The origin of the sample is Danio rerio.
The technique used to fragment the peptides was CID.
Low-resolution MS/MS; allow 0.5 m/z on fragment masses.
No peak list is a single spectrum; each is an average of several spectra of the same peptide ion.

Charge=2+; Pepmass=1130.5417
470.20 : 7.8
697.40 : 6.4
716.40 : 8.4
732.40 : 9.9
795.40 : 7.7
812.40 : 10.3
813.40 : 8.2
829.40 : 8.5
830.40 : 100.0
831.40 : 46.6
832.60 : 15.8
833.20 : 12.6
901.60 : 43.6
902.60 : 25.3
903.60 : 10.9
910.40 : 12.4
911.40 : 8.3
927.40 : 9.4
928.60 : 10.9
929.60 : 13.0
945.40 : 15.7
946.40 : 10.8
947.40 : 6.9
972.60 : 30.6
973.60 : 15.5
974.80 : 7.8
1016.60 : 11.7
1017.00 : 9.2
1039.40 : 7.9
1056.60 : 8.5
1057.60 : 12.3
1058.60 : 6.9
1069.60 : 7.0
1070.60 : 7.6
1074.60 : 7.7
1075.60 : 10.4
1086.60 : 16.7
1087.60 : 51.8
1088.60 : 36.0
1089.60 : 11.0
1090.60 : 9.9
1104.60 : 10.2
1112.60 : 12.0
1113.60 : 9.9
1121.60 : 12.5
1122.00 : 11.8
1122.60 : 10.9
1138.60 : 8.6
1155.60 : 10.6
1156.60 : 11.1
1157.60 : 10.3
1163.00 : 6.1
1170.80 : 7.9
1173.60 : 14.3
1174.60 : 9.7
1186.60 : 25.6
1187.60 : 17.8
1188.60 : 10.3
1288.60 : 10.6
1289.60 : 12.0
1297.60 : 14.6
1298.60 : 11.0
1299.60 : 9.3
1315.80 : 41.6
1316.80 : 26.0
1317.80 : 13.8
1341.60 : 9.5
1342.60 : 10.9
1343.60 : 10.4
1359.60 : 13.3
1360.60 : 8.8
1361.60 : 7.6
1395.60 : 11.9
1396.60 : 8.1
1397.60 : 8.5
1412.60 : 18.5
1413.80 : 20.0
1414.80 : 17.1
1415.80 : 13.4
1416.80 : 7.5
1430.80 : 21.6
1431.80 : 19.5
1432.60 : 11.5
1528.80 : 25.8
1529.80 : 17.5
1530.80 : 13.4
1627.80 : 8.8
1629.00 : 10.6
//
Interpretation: AQM(ox)TGQVNVEVDAAPQEDLTK
Probability: 90%
Chemical formula: C93H154N26O37S
Explained intensity: 63%
Backbone bonds with an ion: 8 of 20
Fragment assignments:
716.40: y(6)-17
732.40: b(7)
812.40: y(7)-18
829.40: b(8)-17
830.40: y(7)
831.40: y(7) M+1
901.60: y(8)
902.60: y(8) M+1
927.40: b(9)-18
928.60: b(9)-17
945.40: b(9)
946.40: b(9) M+1
972.60: y(9)
973.60: y(9) M+1
1056.60: b(10)-18
1057.60: b(10)-17
1058.60: b(10)-17 M+1
1069.60: y(10)-18
1070.60: y(10)-17
1074.60: b(10)
1087.60: y(10)
1088.60: y(10) M+1
1121.60: p-18^2
1155.60: b(11)-18
1156.60: b(11)-17
1173.60: b(11)
1174.60: b(11) M+1
1186.60: y(11)
1187.60: y(11) M+1
1288.60: b(12)
1315.80: y(12)
1316.80: y(12) M+1
1341.60: b(13)-18
1342.60: b(13)-17
1343.60: b(13)-17 M+1
1359.60: b(13)
1360.60: b(13) M+1
1430.80: b(14)
1431.80: b(14) M+1
1528.80: y(14)
1529.80: y(14) M+1
1627.80: y(15)
1629.00: y(15) M+1